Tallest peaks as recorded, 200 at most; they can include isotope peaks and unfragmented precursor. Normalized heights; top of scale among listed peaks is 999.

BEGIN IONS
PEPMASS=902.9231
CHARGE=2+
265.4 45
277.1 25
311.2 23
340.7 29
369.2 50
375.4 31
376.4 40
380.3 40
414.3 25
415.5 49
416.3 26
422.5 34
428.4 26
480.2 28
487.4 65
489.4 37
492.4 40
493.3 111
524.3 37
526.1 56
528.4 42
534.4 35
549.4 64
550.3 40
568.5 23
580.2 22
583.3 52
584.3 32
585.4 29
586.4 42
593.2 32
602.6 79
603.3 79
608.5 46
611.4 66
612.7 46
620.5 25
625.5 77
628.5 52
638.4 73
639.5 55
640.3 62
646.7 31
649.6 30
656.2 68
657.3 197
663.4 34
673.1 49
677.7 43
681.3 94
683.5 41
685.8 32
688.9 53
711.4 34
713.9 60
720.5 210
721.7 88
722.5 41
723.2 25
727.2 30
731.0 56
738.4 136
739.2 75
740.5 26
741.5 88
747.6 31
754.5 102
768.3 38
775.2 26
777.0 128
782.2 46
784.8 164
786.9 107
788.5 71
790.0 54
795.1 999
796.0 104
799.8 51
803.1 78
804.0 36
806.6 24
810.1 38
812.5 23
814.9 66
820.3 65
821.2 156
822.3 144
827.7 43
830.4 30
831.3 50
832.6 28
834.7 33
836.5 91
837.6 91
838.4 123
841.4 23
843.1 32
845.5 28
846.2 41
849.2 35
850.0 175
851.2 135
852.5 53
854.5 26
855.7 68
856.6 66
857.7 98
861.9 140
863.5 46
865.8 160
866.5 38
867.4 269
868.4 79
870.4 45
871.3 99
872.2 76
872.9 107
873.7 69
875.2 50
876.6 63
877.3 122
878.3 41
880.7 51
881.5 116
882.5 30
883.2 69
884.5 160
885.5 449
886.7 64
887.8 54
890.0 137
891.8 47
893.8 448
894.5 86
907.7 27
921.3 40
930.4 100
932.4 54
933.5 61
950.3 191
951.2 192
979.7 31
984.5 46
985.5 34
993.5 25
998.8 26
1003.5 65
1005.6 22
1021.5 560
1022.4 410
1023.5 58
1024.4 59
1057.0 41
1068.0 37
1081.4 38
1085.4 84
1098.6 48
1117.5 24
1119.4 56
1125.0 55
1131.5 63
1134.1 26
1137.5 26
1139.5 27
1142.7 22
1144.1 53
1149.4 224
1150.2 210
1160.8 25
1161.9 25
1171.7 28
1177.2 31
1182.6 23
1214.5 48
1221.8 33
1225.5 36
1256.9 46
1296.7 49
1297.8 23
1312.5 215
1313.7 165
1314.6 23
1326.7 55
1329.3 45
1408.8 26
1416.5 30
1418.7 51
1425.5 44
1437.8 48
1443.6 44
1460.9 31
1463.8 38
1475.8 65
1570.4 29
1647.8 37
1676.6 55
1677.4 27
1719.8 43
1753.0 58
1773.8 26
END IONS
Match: TDIYYKAETGNWSEK, near certain, 99%
Modified residues: none
Elemental formula: C81H117N19O28
Intensity explained: 26%
Backbone bonds with an ion: 8 of 14
Observed mass: 1803.832 Da
Peak labels: 493.3 (b4), 656.2 (b5), 720.5 (y6), 738.4 (y12(2+)), 795.1 (y13(2+)), 821.2 (y7), 838.4 (b7-NH3), 893.8 (prec-H2O(2+)), 950.3 (y8), 1021.5 (y9), 1022.4 (y9+i), 1085.4 (b9), 1149.4 (y10), 1312.5 (y11)

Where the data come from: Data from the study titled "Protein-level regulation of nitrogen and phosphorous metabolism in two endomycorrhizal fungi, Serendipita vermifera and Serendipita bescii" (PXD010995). Origin (species): Serendipita vermifera MAFF 305830. Sample details: method: 2D LC-MS/MS, LTQ Orbitrap. Digestion protease: trypsin. The fragment scans are low resolution (about ±0.5 m/z).